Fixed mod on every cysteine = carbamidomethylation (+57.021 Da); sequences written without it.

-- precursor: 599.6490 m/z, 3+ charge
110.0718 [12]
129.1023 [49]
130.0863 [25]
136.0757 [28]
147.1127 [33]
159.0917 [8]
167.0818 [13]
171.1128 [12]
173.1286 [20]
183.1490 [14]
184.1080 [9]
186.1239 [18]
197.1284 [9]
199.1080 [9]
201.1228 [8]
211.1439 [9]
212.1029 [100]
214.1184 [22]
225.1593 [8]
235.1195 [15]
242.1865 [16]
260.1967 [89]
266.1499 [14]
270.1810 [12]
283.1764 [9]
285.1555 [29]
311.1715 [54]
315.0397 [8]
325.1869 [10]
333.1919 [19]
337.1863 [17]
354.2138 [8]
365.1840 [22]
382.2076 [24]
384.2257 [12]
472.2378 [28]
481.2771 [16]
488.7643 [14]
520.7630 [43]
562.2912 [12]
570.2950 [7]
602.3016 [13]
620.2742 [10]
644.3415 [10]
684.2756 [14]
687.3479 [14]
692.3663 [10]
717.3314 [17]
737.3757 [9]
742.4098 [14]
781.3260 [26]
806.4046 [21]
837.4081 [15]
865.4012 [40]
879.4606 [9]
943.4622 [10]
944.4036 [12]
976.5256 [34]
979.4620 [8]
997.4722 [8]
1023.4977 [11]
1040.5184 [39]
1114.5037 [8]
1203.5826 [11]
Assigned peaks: 147.1127 = y1 | 260.1967 = y2 | 692.3663 = y6 | 806.4046 = y7 | 943.4622 = y8 | 472.2378 = y8^2 | 1040.5184 = y9 | 520.7630 = y9^2 | 1203.5826 = y10 | 687.3479 = y12^2 | 211.1439 = b2 | 325.1869 = b3 | 129.1023 = y1-18 | 130.0863 = y1-17 | 242.1865 = y2-18 | 742.4098 = y7-64 | 976.5256 = y9-64 | 1023.4977 = y9-17 | 488.7643 = y9-64^2 | 183.1490 = a2 | 270.1810 = int VAV | 285.1555 = int NVA | 311.1715 = int PNV | 382.2076 = int PNVA | 384.2257 = int NVAV | 481.2771 = int PNVAV | 644.3415 = int PNVAVY | 110.0718 = imm(H) | 136.0757 = imm(Y)
Best hit: IPNVAVYPHNGM[Oxidation]IDLK
P(correct): 99%
Modified residues: oxidation on M12; Mass error: -2.2 ppm; Share of listed intensity explained: 56%; Cleavages seen: 10 of 15; Protein match: Sodium/potassium-transporting ATPase subunit beta-3 (ATP1B3, P54709); Protein's organism: Homo sapiens

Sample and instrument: Taxonomy: Homo sapiens. Fragmented by HCD.